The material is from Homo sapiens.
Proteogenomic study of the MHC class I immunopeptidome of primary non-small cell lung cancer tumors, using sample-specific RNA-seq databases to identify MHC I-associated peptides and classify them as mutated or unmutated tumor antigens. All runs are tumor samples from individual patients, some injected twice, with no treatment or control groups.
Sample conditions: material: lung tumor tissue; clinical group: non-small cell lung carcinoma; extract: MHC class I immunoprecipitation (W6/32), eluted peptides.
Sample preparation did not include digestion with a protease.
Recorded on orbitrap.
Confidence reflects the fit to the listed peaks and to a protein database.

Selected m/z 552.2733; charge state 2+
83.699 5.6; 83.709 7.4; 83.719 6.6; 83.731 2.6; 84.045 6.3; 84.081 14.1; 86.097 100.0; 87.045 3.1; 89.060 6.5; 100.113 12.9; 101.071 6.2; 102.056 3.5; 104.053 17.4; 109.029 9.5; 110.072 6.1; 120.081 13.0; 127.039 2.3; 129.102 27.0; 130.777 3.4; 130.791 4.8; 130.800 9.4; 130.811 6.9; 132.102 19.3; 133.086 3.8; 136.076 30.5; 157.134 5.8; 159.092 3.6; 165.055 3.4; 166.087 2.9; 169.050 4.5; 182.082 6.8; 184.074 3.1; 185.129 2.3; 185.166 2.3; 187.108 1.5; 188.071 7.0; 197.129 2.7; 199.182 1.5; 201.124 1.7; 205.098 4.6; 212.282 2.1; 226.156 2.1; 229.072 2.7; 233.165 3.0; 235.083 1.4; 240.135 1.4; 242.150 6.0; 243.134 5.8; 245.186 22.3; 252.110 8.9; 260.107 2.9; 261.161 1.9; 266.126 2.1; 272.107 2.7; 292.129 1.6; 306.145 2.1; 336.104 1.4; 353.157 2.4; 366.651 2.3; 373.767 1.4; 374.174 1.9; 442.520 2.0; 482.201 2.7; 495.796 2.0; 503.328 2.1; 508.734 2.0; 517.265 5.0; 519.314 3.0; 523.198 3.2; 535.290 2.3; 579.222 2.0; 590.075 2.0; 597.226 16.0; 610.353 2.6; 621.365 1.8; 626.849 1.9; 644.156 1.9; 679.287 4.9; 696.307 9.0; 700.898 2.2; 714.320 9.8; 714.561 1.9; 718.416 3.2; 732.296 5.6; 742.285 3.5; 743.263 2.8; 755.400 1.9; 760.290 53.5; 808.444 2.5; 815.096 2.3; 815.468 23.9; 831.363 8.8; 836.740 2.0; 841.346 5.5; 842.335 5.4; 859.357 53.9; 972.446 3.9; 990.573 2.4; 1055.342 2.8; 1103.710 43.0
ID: NHTEDYVLL (confidence 99%)
Mods: none; Molecular formula: C49H74N12O17; Mass error: +2.3 ppm; Intensity explained: 47%; Backbone bonds with an ion: 7 of 8; Species: Homo sapiens; Precursor neutral mass: 1102.532 Da
Assigned peaks: y1+ 132.102, y2+ 245.186, b2+ 252.110, b3+ 353.157, b4+ 482.201, b5+ 597.226, b6+ 760.290, b7+ 859.357, b8+ 972.446, b2-NH3+ 235.083, b5-H2O+ 579.222, b6-H2O+ 742.285, b6-NH3+ 743.263, b7-H2O+ 841.346, b7-NH3+ 842.335, a6+ 732.296, a7+ 831.363, immonium E-H2O 84.045, immonium L/I 86.097, immonium E 102.056, immonium H 110.072, immonium Y 136.076